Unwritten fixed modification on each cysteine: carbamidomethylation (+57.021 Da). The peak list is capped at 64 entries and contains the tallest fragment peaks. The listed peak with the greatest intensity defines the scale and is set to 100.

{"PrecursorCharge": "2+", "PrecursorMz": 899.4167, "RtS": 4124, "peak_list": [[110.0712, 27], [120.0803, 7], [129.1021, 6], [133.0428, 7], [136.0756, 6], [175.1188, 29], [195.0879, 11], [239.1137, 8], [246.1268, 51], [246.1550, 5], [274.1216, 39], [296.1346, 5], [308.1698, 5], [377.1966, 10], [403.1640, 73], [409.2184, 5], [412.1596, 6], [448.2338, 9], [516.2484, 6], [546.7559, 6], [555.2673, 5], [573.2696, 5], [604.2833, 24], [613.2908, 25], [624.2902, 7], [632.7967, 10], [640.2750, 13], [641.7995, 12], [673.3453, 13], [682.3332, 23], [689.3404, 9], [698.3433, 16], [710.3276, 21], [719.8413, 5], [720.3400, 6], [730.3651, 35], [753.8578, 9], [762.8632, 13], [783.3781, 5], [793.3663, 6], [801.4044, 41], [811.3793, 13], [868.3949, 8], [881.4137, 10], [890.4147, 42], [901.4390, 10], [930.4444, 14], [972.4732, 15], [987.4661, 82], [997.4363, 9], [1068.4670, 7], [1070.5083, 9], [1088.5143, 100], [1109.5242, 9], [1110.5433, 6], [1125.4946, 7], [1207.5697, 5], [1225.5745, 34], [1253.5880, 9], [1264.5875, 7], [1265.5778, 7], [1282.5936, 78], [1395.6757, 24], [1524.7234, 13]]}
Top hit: CLELGHTGEAGPQAMAR 99%
Mods: only the fixed ones | Chemical formula: C73H120N24O25S2 | Precursor mass error: -6.1 ppm | Share of listed intensity explained: 89% | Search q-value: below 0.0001 | Protein match: Phosphoribosylformylglycinamidine synthase (Pfas, Q5SUR0)
Peak identities:
175.12 y1+
246.16 y2+
377.20 y3+
448.23 y4+
673.35 y6+
730.37 y7+
801.40 y8+
930.44 y9+
987.47 y10+
1088.51 y11+
1225.57 y12+
613.29 y12++
1282.59 y13+
641.80 y13++
1395.68 y14+
698.34 y14++
1524.72 y15+
762.86 y15++
274.12 b2+
403.16 b3+
516.25 b4+
573.27 b5+
710.33 b6+
811.38 b7+
868.39 b8+
997.44 b9+
1068.47 b10+
1125.49 b11+
1070.51 y11-H2O+
1207.57 y12-H2O+
604.28 y12-H2O++
1264.59 y13-H2O+
1265.58 y13-NH3+
632.80 y13-H2O++
689.34 y14-H2O++
753.86 y15-H2O++
793.37 b7-H2O+
133.04 a1+
246.13 a2+
682.33 a6+
783.38 a7+
890.41 parent-H2O++
195.09 int GH
239.11 int HT
296.13 int GHT
308.17 int LGH
409.22 int LGHT
110.07 imm. H

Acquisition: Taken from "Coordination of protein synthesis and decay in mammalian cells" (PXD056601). The material is from Mus musculus. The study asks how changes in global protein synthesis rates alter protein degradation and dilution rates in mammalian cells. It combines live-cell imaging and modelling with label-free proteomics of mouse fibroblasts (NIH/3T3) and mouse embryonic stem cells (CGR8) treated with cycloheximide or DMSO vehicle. Proteins were proteolysed with trypsin. Setup: Orbitrap Exploris 480, HCD.